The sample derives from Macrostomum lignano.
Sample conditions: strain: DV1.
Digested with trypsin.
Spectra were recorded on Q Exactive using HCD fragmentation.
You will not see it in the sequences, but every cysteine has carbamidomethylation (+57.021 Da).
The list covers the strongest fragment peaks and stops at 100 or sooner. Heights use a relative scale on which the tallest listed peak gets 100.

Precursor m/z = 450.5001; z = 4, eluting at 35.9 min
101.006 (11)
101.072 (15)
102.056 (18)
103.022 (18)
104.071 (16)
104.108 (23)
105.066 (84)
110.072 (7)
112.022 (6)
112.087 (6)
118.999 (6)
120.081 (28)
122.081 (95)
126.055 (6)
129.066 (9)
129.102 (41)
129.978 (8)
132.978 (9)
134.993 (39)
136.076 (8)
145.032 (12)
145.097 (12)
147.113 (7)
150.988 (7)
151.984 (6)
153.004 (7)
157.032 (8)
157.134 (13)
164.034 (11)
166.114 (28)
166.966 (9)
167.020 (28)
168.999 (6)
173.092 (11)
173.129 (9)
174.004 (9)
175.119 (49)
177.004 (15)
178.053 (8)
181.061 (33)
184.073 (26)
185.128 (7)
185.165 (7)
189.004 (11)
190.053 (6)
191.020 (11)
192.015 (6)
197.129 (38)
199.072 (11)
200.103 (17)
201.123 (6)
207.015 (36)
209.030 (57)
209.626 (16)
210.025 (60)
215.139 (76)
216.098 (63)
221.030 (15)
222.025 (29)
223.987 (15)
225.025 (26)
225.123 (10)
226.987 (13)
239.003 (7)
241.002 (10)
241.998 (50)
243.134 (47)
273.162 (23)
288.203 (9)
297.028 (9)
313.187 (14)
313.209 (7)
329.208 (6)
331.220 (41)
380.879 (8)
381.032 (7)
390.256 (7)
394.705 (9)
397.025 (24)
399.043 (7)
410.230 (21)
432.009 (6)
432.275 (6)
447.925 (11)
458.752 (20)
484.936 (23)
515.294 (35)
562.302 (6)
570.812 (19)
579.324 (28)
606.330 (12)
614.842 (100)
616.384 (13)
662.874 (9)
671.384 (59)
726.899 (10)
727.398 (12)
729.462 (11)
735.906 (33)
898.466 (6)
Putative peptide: SQLEIAQLKQDVDRR - very strong, 99%
Mods: none | Elemental formula: C75H131N25O26 | Precursor mass error: +0.9 ppm | Matched intensity: 32% | Observed mass: 1797.971 Da | Order not fixed by the main ion series: S1-Q2, Q10-D11, V12-D13
Peak assignments: 101.072 imm Q, 102.056 imm E, 112.087 imm R-NH3, 166.114 y2²⁺, 175.119 y1, 199.072 b2-NH3, 216.098 b2, 273.162 y4²⁺, 313.187 IAQ internal, 313.209 y2-H2O, 331.220 y2, 394.705 y6²⁺, 410.230 y10³⁺, 447.925 y11³⁺, 458.752 y7²⁺, 515.294 y8²⁺, 570.812 y9-NH3²⁺, 579.324 y9²⁺, 606.330 y10-NH3²⁺, 614.842 y10²⁺, 662.874 y11-NH3²⁺, 671.384 y11²⁺, 726.899 y12-H2O²⁺, 727.398 y12-NH3²⁺, 735.906 y12²⁺